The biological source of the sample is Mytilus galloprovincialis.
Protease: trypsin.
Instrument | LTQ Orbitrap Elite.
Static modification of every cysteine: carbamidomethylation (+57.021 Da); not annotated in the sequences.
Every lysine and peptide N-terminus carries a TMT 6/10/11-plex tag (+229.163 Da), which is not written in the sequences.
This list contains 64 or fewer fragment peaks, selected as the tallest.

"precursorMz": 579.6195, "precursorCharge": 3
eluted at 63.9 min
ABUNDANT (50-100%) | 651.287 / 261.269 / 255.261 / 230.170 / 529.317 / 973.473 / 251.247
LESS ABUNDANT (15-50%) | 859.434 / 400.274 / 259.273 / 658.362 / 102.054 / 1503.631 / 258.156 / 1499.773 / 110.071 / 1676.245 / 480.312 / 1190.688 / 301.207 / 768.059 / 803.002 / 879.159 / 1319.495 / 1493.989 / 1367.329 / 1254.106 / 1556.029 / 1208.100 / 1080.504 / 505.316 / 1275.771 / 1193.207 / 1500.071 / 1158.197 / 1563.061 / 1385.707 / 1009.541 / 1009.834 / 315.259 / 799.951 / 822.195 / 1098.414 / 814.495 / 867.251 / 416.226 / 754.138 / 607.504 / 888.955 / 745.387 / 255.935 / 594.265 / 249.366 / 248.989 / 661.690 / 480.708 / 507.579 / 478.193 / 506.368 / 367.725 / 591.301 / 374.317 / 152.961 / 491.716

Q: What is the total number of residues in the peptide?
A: Its length is 15 residues.

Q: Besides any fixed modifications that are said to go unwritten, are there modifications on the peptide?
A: No, none to report.

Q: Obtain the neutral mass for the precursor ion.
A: The value is 1735.837 Da, the product of (m/z − 1.00728) and 3.

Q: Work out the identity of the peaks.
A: 594.265 -> y5 | 651.287 -> y6 +G | 301.207 -> b1 +A | 400.274 -> b2 +V | 529.317 -> b3 +E | 658.362 -> b4 +E | 745.387 -> b5 +S | 859.434 -> b7 +GG | 973.473 -> b8 +N | 258.156 -> y2-H2O | 416.226 -> y4-H2O | 102.054 -> imm E | 230.170 -> intact tag

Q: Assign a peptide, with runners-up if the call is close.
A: AVEESGGNLGCTGTR - 0.99